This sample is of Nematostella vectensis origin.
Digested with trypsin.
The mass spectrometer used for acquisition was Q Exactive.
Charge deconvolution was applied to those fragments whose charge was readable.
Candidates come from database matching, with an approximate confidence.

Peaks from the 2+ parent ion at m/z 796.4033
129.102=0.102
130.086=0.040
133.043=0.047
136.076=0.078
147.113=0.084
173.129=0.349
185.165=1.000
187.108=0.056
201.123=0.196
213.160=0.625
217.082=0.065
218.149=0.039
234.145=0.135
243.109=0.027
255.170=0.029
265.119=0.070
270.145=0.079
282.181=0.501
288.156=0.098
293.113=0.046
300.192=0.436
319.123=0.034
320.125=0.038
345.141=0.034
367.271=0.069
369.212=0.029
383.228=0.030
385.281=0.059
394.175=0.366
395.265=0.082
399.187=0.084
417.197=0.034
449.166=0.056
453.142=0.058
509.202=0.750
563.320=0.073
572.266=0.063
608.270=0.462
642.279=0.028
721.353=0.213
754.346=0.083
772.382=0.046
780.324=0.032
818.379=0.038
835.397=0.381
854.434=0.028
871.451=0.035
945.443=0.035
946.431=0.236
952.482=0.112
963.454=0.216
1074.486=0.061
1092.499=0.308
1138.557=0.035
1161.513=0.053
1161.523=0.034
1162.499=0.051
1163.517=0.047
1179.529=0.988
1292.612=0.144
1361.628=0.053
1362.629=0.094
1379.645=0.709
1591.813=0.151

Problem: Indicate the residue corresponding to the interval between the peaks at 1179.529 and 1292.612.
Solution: The gap equals 113.083 and corresponds to leucine or isoleucine (L/I), which has a residue mass of 113.084.

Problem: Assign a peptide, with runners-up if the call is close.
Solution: LVSLSEQNLVDC(+57.02)SK
Confidence: 99%

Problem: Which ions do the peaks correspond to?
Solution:
y1-18 129.102
y1-17 130.086
imm. C(cam) 133.043
y1 147.113
internal SL-28 173.129
a2 185.165
internal VS 187.108
internal SL 201.123
b2 213.160
internal SE 217.082
y2 234.145
internal QN 243.109
internal SLS-18 270.145
b3-18 282.181
internal SLS 288.156
b3 300.192
internal SEQ 345.141
y3 394.175
b4-18 395.265
internal SLSE 417.197
y4 509.202
y5 608.270
y6 721.353
y7 835.397
b8 871.451
y8-18 945.443
y8-17 946.431
y8 963.454
y9-18 1074.486
y9 1092.499
y10-18 1161.523
y10-17 1162.499
y10 1179.529
y11 1292.612
y12-18 1361.628
y12-17 1362.629
y12 1379.645

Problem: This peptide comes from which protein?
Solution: Cathepsin L (NEMVEDRAFT_v1g180651, A7RPY5), residues 153 to 166.

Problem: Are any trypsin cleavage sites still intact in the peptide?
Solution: No missed sites.

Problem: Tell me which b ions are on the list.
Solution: b2, b3 and b8.